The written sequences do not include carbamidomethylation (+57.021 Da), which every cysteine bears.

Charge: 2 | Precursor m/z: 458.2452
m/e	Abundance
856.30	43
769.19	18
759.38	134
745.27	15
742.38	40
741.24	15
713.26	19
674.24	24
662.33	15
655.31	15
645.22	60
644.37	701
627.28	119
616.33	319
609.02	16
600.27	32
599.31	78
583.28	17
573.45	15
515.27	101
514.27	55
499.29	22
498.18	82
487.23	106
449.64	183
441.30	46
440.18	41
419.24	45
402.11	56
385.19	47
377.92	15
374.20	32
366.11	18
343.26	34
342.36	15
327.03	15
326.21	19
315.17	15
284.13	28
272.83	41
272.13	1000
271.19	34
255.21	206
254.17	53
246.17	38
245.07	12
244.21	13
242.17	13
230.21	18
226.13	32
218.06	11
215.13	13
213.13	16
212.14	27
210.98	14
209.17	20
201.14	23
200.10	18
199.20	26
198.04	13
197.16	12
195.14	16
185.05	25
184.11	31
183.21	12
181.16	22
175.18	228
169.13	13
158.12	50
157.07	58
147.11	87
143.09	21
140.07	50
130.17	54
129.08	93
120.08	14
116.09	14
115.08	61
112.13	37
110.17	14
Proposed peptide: RNMIEPR (99%)
Formula: C37H66N14O11S; Calculated mass: 914.4756 Da; Matched intensity: 67%; Cleavages seen: 6 of 6; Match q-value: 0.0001; Measured neutral mass: 914.476 Da; Order taken from the database: none
Matched peaks: a1 (129.08), y1-H2O (157.07), y1 (175.18), y2-NH3 (255.21), b2 (271.19), y2 (272.13), a3 (374.20), b3-NH3 (385.19), b3 (402.11), a4 (487.23), b4-NH3 (498.18), b4-NH3 isotope (499.29), y4 (514.27), b4 (515.27), a5 (616.33), b5-NH3 or y5-H2O (627.28), b5 (644.37), b5 isotope (645.22), y6-NH3 (742.38), y6 (759.38)

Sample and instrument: For digestion, trypsin was used. Spectra from Orbitrap Fusion Lumos. Low-resolution MS/MS; allow 0.5 m/z on fragment masses.